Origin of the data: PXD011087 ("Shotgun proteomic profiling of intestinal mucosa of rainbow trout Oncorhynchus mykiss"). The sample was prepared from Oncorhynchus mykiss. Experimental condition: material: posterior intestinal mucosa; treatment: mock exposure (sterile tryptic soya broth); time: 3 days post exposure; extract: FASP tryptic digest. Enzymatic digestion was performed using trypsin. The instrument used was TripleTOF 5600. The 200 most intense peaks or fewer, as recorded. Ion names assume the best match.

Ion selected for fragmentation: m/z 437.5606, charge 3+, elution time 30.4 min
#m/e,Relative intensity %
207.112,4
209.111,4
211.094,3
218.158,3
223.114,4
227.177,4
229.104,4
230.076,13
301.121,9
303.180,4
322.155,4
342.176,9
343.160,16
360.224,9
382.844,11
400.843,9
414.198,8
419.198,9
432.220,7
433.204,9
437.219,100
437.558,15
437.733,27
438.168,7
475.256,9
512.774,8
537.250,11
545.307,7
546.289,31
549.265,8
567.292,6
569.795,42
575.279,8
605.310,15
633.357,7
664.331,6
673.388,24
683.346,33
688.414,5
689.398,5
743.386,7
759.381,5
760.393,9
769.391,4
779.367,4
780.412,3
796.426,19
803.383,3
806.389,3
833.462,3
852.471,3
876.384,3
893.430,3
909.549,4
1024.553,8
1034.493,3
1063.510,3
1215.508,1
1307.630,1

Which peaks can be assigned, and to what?
227.177 = internal II, 230.076 = internal ND, 342.176 = y6^2, 343.160 = internal NDI, 360.224 = y3, 414.198 = internal ANDI, 437.558 = precursor^3, 475.256 = y4, 512.774 = y9^2, 546.289 = y5, 569.795 = y10^2, 605.310 = y11^2, 683.346 = y6, 796.426 = y7, 1024.553 = y9

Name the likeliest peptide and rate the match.
TANDIIHADNVK, probability 99%

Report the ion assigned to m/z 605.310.
Assignment for m/z 605.310: y11^2, i.e. the last 11 residues (ANDIIHADNVK), charge 2+.

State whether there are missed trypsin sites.
Missed cleavages: none.

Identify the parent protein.
Moesin a (msna, A0A8C7PYJ6), residues 557 to 568; the same sequence is also encoded elsewhere (other genes: 3).